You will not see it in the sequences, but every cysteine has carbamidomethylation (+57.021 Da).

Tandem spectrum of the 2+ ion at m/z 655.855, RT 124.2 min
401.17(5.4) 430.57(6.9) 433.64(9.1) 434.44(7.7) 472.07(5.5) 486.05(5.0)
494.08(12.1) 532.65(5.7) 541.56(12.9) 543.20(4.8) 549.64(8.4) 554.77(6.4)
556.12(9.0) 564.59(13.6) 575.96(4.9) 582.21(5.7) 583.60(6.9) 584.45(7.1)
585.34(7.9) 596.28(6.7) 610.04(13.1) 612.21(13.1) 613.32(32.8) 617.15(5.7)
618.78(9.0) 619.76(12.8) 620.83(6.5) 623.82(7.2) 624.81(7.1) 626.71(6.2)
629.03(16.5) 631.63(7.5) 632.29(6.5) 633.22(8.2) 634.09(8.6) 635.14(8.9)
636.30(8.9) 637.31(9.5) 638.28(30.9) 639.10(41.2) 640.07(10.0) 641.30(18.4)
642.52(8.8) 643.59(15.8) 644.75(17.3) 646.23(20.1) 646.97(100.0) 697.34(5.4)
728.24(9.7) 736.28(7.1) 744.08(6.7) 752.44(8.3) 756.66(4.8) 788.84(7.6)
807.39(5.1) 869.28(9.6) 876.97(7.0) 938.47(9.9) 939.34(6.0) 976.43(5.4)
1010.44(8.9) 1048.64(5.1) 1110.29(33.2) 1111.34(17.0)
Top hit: SLLHR[+6.0201]DVDDTK[+6.0201]
Probability: 40%
Could also be: TVTAMDVVYALK - 5%
Different peptides fit this precursor.
Measured neutral mass: 1309.695 Da
Ion assignments for the first candidate: [(430.57, "y7^2"), (1110.29, "y9 +LH"), (612.21, "y10^2 +L"), (613.32, "b5"), (728.24, "b6 +D"), (596.28, "b5-NH3"), (646.97, "parent-H2O^2"), (1111.34, "y9 M+1")]

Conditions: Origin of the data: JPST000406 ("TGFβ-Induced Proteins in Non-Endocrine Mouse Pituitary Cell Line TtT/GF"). The sample originates from Mus musculus. Recorded for this sample: strain: TtT/GF; material: cultured cells; silac mix: vehicle (light) and TGFβ (heavy); fraction: fraction 11. Digestion: trypsin. Data acquired on LTQ Orbitrap. MS2 resolution: low (0.5 m/z tolerance).